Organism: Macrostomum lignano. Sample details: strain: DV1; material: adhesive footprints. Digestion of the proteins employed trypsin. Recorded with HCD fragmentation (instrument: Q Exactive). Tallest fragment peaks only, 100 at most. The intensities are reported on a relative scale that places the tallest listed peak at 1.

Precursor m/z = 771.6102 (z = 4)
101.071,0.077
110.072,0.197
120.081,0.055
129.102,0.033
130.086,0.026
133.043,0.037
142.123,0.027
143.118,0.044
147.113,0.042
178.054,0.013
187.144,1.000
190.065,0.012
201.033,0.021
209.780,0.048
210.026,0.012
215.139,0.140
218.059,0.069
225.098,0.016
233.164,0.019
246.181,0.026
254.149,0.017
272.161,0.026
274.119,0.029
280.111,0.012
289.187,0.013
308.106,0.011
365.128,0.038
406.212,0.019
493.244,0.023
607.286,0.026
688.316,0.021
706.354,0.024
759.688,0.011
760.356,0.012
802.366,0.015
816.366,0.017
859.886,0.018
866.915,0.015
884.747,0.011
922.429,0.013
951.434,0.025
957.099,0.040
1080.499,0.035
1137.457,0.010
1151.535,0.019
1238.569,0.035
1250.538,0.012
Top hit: TLGC(cam)FIDTGDRDLPFHSAGTTDVNSC(cam)VK - firm, 99%
Error: -0.2 ppm
Matched intensity: 83%
Cleavages seen: 16 of 27
Protein's organism: Macrostomum lignano
Precursor neutral mass: 3082.412 Da
Order taken from the database: T1-L2, F5-D7, T8-D12, L13-F15, G19-T20, T21-D22
Fragment ions:
187.144 → a2
110.072 → H immonium
215.139 → b2
218.059 → internal GC(cam)
120.081 → F immonium
147.113 → y1
957.099 → y26 3+
365.128 → internal GC(cam)F
133.043 → C(cam) immonium
1238.569 → y12
1080.499 → y10
129.102 → y1-H2O
607.286 → y5
130.086 → y1-NH3
246.181 → y2
272.161 → b3
706.354 → y6
493.244 → y4
688.316 → y13 2+
1151.535 → y11
406.212 → y3
254.149 → b3-H2O
225.098 → internal HS
866.915 → y16 2+
922.429 → y8
190.065 → internal GC(cam)-CO
280.111 → internal C(cam)F-CO
884.747 → y24 3+
308.106 → internal C(cam)F
759.688 → y21 3+